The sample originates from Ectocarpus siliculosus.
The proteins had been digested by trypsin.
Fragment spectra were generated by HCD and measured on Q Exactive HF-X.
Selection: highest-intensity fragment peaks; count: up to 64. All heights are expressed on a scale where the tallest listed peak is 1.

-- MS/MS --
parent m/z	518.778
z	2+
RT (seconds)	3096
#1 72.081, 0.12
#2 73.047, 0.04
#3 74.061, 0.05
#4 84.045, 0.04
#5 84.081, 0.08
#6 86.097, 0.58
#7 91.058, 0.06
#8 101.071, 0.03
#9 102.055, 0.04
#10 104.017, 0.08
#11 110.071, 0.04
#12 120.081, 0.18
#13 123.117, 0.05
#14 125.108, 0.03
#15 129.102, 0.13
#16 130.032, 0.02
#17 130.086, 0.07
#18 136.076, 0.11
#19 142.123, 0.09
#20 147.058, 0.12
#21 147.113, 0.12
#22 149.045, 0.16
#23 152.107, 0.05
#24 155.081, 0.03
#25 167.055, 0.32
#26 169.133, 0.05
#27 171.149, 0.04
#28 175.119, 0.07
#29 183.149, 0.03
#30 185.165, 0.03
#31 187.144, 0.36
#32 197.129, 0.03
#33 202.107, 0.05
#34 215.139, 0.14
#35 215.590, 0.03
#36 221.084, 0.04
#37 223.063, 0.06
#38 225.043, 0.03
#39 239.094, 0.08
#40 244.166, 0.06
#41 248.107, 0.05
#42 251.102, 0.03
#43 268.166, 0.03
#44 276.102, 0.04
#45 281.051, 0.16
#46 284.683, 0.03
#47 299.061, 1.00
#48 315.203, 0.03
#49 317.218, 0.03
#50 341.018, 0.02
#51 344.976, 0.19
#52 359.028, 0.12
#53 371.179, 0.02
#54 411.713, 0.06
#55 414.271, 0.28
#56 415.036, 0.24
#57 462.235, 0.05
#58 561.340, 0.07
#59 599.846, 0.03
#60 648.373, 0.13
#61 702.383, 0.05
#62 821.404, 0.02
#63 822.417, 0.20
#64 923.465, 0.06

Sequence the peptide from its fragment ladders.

Given a precursor m/z of 518.778 and a charge of 2+, the neutral mass equals 1035.541 Da.

y ladder from the C-terminus, baseline water + proton = 19.018:
y1 147.113: +128.095 = K
y3 317.218: +170.105 = perhaps A + V, or G + L/I (order unknown)
y4 414.271: +97.053 = P
y5 561.340: +147.069 = F
y6 648.373: +87.033 = S
y 822.417: +174.044 = an unread stretch
y 923.465: +101.048 = T
Subtracting the last y ion from MH+: 113.08 = L/I

Combined: LT{174.044}SFP{170.105}K. These steps give only the mass of each gap. L stands for leucine or isoleucine, which have the same mass.

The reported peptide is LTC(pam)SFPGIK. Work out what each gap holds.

174.044: C(pam), 174.046 by calculation
170.105: GI, 170.106 by calculation
The peptide's calculated mass is 1035.542 Da.

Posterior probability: 90%
Interpreted peaks: 147.113 (y(1)); 317.218 (y(3)); 414.271 (y(4)); 561.340 (y(5)); 648.373 (y(6)); 822.417 (y(7)); 411.713 (y(7)++); 923.465 (y(8)); 462.235 (y(8)++); 215.139 (b(2)); 129.102 (y(1)-H2O); 130.086 (y(1)-NH3); 197.129 (b(2)-H2O); 371.179 (b(3)-H2O); 187.144 (a(2)); 268.166 (internal-PGI); 74.061 (T immonium); 84.081 (K-NH3 immonium); 86.097 (L/I immonium); 120.081 (F immonium)